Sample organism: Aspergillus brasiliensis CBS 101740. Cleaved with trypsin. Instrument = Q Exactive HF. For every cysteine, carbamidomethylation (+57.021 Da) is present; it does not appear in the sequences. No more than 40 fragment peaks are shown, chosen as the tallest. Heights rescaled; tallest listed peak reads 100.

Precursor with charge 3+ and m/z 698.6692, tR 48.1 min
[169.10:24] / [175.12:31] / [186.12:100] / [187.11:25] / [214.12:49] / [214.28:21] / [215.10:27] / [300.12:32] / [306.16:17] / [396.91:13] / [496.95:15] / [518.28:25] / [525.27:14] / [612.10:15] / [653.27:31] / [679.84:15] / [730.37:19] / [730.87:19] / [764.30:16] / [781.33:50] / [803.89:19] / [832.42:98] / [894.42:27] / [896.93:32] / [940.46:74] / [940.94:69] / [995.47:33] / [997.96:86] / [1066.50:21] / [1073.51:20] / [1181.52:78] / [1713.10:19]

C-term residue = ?
Arginine (R).

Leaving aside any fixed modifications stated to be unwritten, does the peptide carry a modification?
Nope.

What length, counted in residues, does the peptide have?
18 residues long.

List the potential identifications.
VDSEGFTERPETIDEITR [confident, 99%]

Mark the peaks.
175.12 = y1, 518.28 = y4, 679.84 = y11(2+), 730.37 = y12(2+), 803.89 = y13(2+), 832.42 = y14(2+), 896.93 = y15(2+), 940.46 = y16(2+), 997.96 = y17(2+), 215.10 = b2, 186.12 = y3-18(2+), 187.11 = a2, 730.87 = y12(2+)+i
Likely co-fragmented peptide: NVDATIQSMEMR (2+, m/z 697.82): 214.12 = b2, 306.16 = y2, 653.27 = y5, 781.33 = y6, 995.47 = y8, 1066.50 = y9, 1181.52 = y10